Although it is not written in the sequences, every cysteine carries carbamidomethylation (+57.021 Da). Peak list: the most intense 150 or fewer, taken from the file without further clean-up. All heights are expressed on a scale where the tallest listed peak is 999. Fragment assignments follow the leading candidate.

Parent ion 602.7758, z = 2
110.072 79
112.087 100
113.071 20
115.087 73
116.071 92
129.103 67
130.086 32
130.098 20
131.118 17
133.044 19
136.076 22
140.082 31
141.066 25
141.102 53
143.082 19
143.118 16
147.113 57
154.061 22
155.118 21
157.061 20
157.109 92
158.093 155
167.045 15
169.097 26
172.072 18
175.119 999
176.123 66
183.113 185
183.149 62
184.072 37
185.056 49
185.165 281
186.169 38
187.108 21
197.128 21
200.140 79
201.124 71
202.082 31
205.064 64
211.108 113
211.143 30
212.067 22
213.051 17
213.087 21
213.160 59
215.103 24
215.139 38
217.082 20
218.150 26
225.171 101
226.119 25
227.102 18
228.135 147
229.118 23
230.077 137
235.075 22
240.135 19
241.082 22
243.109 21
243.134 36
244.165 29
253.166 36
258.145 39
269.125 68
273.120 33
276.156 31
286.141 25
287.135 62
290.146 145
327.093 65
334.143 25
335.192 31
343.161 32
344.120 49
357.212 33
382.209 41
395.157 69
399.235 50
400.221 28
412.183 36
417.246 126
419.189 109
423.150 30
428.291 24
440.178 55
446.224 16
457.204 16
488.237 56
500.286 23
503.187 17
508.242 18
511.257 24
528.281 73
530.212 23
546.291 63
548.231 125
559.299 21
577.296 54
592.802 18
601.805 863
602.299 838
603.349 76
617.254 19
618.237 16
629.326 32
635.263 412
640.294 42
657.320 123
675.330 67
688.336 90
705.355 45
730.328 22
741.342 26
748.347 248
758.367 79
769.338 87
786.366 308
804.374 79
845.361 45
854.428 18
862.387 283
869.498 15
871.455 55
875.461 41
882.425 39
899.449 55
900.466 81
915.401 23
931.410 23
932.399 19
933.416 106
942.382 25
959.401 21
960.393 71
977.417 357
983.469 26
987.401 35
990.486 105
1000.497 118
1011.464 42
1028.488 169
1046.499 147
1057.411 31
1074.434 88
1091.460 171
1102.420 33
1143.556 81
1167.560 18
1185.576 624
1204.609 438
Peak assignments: 175.119 -> y_1; 290.146 -> y_2; 419.189 -> y_3; 548.231 -> y_4; 635.263 -> y_5; 748.347 -> y_6; 862.387 -> y_7; 977.417 -> y_8; 1091.460 -> y_9; 228.135 -> b_2; 343.161 -> b_3; 457.204 -> b_4; 657.320 -> b_6; 786.366 -> b_7; 915.401 -> b_8; 157.109 -> y_1-H2O; 158.093 -> y_1-NH3; 273.120 -> y_2-NH3; 617.254 -> y_5-H2O; 618.237 -> y_5-NH3; 845.361 -> y_7-NH3; 959.401 -> y_8-H2O; 960.393 -> y_8-NH3; 1074.434 -> y_9-NH3; 211.108 -> b_2-NH3; 440.178 -> b_4-NH3; 640.294 -> b_6-NH3; 769.338 -> b_7-NH3; 200.140 -> a_2; 629.326 -> a_6; 758.367 -> a_7; 183.113 -> internal LS-H2O; 201.124 -> internal LS; 202.082 -> internal NN(+0.98)-CO; 217.082 -> internal SE; 230.077 -> internal NN(+0.98); 344.120 -> internal NN(+0.98)N; 112.087 -> imm. R-NH3; 176.123 -> y_1 isotope
Ranked matches:
1. INN(+0.98)NLSEEDR	near certain, 99%
Mods: deamidation on N3
Formula: C47H77N15O22
Explained intensity: 41%
Bonds covered: 9 of 9
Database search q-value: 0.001
Protein match: Elongation factor Tu (LOC118266754, A0A2H1X2I4)
Residues: 439-448
Taxon: Spodoptera frugiperda
Neutral mass: 1203.537 Da

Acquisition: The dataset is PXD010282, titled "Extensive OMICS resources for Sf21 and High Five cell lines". Organisms in this study: Spodoptera frugiperda and Trichoplusia ni. Experimental condition: strain: Sf21; material: cells; extract: tryptic peptides, high pH reversed-phase prefractionated; method: MaxQuant Andromeda peak list, HCD FTMS. For digestion, trypsin was used. Multiply charged fragments may be listed at their singly charged m/z, since the data were charge-deconvoluted.